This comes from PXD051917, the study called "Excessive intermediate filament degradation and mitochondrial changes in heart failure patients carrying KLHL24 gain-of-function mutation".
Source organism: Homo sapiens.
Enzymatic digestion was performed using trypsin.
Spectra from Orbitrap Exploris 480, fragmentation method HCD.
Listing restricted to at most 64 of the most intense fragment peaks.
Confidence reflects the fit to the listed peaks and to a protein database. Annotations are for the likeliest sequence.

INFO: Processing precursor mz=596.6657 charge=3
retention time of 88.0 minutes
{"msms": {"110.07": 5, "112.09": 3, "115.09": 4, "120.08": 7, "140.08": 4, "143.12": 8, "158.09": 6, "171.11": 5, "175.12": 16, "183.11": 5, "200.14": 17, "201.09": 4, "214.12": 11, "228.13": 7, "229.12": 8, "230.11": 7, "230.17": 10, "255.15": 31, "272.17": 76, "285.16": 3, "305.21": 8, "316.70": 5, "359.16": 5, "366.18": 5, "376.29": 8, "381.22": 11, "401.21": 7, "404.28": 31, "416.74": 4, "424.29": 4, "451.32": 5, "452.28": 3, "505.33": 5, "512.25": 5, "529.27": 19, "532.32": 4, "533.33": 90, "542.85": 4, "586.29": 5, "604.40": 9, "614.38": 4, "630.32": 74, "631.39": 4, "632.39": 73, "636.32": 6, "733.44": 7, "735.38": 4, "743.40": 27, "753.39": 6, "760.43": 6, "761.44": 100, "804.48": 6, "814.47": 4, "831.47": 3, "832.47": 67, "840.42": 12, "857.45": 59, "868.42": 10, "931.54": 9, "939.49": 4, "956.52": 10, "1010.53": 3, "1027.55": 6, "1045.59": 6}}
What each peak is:
immonium R-NH3: 112.09
int(AV-CO): 143.12
y1-NH3+: 158.09
int(AV): 171.11
y1+: 175.12
int(NI-CO): 200.14
int(EA): 201.09
int(VN): 214.12
int(NI): 228.13
int(EV): 229.12
int(TQ): 230.11
y2-NH3+: 255.15
y2+: 272.17
int(AVN): 285.16
intact tag: 305.21
int(TQE): 359.16
a1+: 376.29
y3+: 401.21
b1+: 404.28
a2+: 505.33
y4-NH3+: 512.25
y4+: 529.27
b2+: 533.33
a3+: 604.40
b3-H2O+: 614.38
y5+: 630.32
b3+: 632.39
a4+: 733.44
y6+: 743.40
b4+: 761.44
a5+: 804.48
b5-H2O+: 814.47
b5+: 832.47
y7-NH3+: 840.42
y7+: 857.45
b6+: 931.54
y8-NH3+: 939.49
y8+: 956.52
y9-NH3+: 1010.53
y9+: 1027.55
b7+: 1045.59
First choice: [TMTpro]-VEVEAVNITQEPR (prob. 99%)
Modified residues: a TMTpro tag on the N-terminus
Cleavages seen: 12 of 12
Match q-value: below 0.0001
Measured neutral mass: 1786.975 Da
Residues whose order the peaks leave open: none